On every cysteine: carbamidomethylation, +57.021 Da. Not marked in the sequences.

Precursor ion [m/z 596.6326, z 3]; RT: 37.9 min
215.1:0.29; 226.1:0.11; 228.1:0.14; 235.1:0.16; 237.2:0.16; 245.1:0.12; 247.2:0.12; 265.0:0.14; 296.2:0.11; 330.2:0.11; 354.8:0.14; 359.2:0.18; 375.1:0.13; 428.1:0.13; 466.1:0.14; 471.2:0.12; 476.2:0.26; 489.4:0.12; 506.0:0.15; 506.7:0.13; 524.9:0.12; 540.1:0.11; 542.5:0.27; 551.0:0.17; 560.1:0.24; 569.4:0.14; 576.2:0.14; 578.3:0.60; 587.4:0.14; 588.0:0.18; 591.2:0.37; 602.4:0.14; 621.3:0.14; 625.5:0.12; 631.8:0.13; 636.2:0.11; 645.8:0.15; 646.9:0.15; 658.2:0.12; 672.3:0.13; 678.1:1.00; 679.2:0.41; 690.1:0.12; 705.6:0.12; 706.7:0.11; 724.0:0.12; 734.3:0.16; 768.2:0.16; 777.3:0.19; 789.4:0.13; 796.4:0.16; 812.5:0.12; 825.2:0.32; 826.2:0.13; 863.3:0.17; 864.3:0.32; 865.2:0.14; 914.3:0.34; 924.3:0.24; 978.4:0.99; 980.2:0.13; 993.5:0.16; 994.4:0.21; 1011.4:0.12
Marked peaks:
245.1	y2-NH3
296.2	y5 2+
375.1	y3
476.2	y4
506.0	b9 2+ or b4
591.2	y5
678.1	y6
679.2	y6 isotope
768.2	b6
777.3	y7
825.2	b7
826.2	b7 isotope
864.3	y8
865.2	y8 isotope
924.3	b8
1011.4	b9
Peptide candidates: {"KYVDDFGVSVSN[Deamidated]TISR": "98%"}
PTMs: deamidation on N12
Calculated mass: 1786.8737 Da
Precursor mass error: +1.2 ppm
Cleavages seen: 8 of 15
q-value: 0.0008
From protein: Exostosin-2 (EXT2, Q93063)
Position in protein: 113-128
Observed mass: 1786.876 Da

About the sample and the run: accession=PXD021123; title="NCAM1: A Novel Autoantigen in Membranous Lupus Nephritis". The biological material was derived from Homo sapiens. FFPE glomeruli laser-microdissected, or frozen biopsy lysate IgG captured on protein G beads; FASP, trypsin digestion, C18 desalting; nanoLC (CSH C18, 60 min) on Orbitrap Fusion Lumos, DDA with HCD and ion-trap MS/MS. The digestion used trypsin. Acquisition details: instrument Orbitrap Fusion Lumos, fragmentation HCD. Fragments were measured at unit resolution, so match them within 0.5 m/z.